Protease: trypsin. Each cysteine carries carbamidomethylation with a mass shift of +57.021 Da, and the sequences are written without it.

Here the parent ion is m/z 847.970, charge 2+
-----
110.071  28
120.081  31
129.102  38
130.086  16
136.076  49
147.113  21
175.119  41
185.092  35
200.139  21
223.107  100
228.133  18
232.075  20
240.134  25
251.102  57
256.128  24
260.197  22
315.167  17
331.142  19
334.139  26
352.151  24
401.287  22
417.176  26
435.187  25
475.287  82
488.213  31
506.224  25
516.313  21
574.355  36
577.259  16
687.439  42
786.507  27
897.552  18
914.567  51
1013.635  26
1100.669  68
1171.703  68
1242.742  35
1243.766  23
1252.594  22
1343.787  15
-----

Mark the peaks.
- y1 +K, 147.113
- y2 +L, 260.197
- y4 +SQ, 475.287
- y5 +V, 574.355
- y6 +L, 687.439
- y7 +V, 786.507
- y8 +Q, 914.567
- y9 +V, 1013.635
- y10 +S, 1100.669
- y11 +A, 1171.703
- y12 +A, 1242.742
- y13 +T, 1343.787
- b2 +SY, 251.102
- b3 +T, 352.151
- y1-H2O, 129.102
- y1-NH3, 130.086
- b3-H2O, 334.139
- b4-H2O, 435.187
- b5-H2O, 506.224
- b6-H2O, 577.259
- a2, 223.107
- internal VQ-CO, 200.139
- internal VQ, 228.133
- internal SVQ, 315.167
- imm. Y, 136.076

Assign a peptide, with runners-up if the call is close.
SYTTAASVQVLVSQLK [99%]

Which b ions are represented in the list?
b2 and b3.

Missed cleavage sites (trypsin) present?
Zero missed sites.

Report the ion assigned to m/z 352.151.
The peak at m/z 352.151 comes from b3, that is, the first 3 residues (SYT), charge 1+.